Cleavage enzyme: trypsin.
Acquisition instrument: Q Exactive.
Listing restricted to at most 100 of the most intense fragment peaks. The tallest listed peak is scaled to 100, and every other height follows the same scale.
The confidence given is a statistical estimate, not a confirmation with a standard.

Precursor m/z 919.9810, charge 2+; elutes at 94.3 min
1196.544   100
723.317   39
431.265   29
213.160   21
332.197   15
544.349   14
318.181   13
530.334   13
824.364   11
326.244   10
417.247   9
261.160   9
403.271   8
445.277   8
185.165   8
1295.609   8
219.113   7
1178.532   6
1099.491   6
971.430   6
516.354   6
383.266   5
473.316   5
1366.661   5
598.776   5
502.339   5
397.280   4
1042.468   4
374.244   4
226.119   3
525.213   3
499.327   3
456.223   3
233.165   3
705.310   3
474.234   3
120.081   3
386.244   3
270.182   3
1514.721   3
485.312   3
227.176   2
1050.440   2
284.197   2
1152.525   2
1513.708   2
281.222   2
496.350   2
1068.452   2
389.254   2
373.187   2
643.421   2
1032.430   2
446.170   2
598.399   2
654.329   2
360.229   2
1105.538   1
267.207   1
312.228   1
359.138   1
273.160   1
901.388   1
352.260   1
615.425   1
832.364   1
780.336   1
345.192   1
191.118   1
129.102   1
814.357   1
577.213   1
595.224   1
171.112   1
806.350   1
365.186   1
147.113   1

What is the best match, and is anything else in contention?
VIIFAVPGAFTPTC(cam)SMK
Certainty: 0.99
Alternatives: none close

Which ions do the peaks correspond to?
y11: 1196.544
y6: 723.317
int. IFAV: 431.265
b2: 213.160
int. IFA: 332.197
b5: 544.349
int. FAV: 318.181
y7: 824.364
b3: 326.244
int. IF: 261.160
int. IIFA: 445.277
a2: 185.165
y12: 1295.609
int. FA: 219.113
y11-H2O: 1178.532
y10: 1099.491
y8: 971.430
a5: 516.354
b4: 473.316
y13: 1366.661
y11^2: 598.776
y9: 1042.468
int. IIF: 374.244
int. PGA: 226.119
y4: 525.213
int. IF-CO: 233.165
y6-H2O: 705.310
int. PGAFT: 474.234
immonium F: 120.081
y14 iso1: 1514.721
int. II: 227.176
y14: 1513.708
int. PGAF: 373.187
b6: 643.421
int. PTC(cam)S: 446.170
int. PTC(cam): 359.138
a6: 615.425
int. FA-CO: 191.118
y1-H2O: 129.102
int. PTC(cam)SM: 577.213
int. AV: 171.112
y7-H2O: 806.350
y3: 365.186
y1: 147.113

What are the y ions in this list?
y1, y3, y4, y6, y7, y8, y9, y10, y11, y12, y13 and y14.

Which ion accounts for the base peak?
The peak at m/z 1196.544 is assigned to y11, which represents the last 11 residues (PGAFTPTCSMK), charge 1+.